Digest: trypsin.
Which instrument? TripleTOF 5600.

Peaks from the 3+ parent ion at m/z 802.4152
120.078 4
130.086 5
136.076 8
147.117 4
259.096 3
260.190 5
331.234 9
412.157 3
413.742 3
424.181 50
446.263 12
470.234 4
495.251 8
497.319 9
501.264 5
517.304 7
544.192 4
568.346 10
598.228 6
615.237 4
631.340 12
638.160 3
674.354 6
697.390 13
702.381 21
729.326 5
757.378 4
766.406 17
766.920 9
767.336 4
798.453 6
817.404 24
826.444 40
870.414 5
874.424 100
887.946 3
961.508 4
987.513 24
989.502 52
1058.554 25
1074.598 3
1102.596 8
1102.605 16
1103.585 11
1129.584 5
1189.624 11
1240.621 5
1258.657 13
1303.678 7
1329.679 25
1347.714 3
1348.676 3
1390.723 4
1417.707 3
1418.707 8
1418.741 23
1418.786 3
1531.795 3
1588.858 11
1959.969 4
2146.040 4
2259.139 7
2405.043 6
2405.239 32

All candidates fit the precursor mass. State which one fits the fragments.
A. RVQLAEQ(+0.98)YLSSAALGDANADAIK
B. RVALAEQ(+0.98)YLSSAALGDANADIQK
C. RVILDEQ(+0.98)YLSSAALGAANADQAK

A, which is RVQLAEQ(+0.98)YLSSAALGDANADAIK.

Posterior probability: 99%
Peak annotations: 874.424 [y9], 989.502 [b8], 826.444 [b7], 2405.239 [precursor], 1058.554 [y11], 1329.679 [b12-H2O], 987.513 [y10], 817.404 [y8], 1418.741 [b13], 702.381 [y7], 766.406 [b14++], 1258.657 [b11-H2O], 697.390 [b6], 446.263 [y4], 631.340 [y6], 1189.624 [b10], 1588.858 [b15], 568.346 [b5], 331.234 [y3], 497.319 [b4], 136.076 [imm. Y], 1102.596 [b9], 495.251 [b8++], 517.304 [y5], 2259.139 [b22], 674.354 [b12++], 130.086 [y1-NH3], 1129.584 [y12], 120.078 [b2-NH3++], 1959.969 [b19], 2146.040 [b21], 961.508 [a8], 1390.723 [a13], 1531.795 [b14], 887.946 [b17++], 1074.598 [a9], 1347.714 [b12]